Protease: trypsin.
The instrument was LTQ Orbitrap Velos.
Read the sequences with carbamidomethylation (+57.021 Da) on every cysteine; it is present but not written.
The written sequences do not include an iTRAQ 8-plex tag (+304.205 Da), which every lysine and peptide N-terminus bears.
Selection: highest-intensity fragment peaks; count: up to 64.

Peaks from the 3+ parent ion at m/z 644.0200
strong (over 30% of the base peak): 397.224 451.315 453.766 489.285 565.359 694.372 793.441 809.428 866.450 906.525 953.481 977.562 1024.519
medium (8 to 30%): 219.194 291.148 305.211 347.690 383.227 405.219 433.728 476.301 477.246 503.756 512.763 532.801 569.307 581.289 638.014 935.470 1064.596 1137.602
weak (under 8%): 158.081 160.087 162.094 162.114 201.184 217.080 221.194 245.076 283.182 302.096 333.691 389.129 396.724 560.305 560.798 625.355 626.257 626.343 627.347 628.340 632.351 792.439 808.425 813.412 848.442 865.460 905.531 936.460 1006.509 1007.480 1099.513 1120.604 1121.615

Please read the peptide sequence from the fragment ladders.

With m/z 644.0200 and charge 3+, the precursor has a neutral mass of 1929.038 Da.

Beginning at water plus a proton (19.018), read the y ions from the C-terminus:
y1 451.315: +432.297 = K(+304.21)
y2 565.359: +114.044 = N
y4 809.428: +244.069 = possibly D + E, or M(+15.99) + P (order not shown)
y5 866.450: +57.022 = G
y6 953.481: +87.031 = S
y7 1024.519: +71.038 = A
y8 1137.602: +113.083 = L/I
Delta (MH+ - last y): 792.44 = an unresolved gap

b series, reading in from the N-terminus, initial value a proton (1.007):
b2 581.289: +580.282 = possibly E + M(+15.99), after taking off the terminal +304.21 (order not shown)
b3 694.372: +113.083 = L/I
b4 793.441: +99.069 = V
b5 906.525: +113.084 = L/I
b6 977.562: +71.037 = A
b7 1064.596: +87.034 = S
b8 1121.615: +57.019 = G

Result: {580.282}LVLASG{244.069}NK, incomplete where a mass is shown. L = Leu or Ile.

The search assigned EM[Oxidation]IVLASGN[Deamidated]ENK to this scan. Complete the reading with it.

[iTRAQ8plex]-EM[Oxidation] accounts for the 580.282 gap (calc. 580.283).
N[Deamidated]E accounts for the 244.069 gap (calc. 244.070).
Whole peptide: calculated 1929.034 Da, measured 1929.038.

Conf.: 0.95
Ion assignments: b4 (793.44), y2 (565.36), y6 (953.48), y5 (866.45), b5 (906.53), b3 (694.37), b6 (977.56), y7 (1024.52), y4 (809.43), y1 (451.32), prec-H2O+++ (638.01), b2 (581.29), y6++ (477.25), y5++ (433.73), y8 (1137.60), b7 (1064.60), y4++ (405.22), y6-H2O (935.47), y7++ (512.76), intact tag (305.21), y8++ (569.31), y7-H2O++ (503.76), y7-H2O (1006.51), b8 (1121.62), int(N[Deamidated]E-CO) (217.08), int(GN[Deamidated]E) (302.10), int(SGN[Deamidated]E) (389.13), y5-H2O (848.44), y8-H2O++ (560.31), int(N[Deamidated]E) (245.08), y6-NH3 (936.46), y2++ (283.18)